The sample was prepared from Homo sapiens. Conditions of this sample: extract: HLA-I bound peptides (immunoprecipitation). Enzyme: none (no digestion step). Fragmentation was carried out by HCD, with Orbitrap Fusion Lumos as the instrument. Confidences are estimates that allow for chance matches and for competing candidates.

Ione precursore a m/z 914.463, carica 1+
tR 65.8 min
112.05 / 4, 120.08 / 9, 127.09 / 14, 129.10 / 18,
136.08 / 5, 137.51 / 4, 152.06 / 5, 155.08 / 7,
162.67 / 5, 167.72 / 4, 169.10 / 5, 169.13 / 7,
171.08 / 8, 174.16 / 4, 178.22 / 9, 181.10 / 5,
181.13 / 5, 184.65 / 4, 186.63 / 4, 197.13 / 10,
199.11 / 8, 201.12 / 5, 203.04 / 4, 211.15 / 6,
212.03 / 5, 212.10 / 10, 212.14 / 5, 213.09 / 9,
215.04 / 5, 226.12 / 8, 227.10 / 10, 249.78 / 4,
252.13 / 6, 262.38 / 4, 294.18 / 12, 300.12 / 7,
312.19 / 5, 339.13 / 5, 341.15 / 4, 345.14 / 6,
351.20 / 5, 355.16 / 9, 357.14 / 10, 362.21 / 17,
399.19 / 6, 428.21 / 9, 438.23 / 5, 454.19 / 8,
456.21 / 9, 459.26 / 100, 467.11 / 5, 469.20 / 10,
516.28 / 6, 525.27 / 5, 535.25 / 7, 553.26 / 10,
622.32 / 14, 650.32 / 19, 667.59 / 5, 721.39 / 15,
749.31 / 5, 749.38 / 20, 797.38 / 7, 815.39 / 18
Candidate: VPDSGPPVF (99%)
Modified residues: none
Calculated mass: 913.4545 Da
Source protein: Pleckstrin homology domain-containing family O member 2 (PLEKHO2, Q8TD55)
Location: 177-185
Organism: Homo sapiens
Measured neutral mass: 913.456 Da
Residues the ladder does not order: D3-S4
Assignments: 362.21 (y3), 459.26 (y4), 516.28 (y5), 815.39 (y8), 197.13 (b2), 399.19 (b4), 456.21 (b5), 553.26 (b6), 650.32 (b7), 749.38 (b8), 797.38 (y8-H2O), 535.25 (b6-H2O), 169.13 (a2), 428.21 (a5), 525.27 (a6), 622.32 (a7), 721.39 (a8), 127.09 (int. GP-CO), 155.08 (int. GP), 213.09 (int. PD), 252.13 (int. GPP), 294.18 (int. PPV), 300.12 (int. PDS), 351.20 (int. GPPV), 357.14 (int. PDSG), 454.19 (int. PDSGP), 120.08 (immonium F)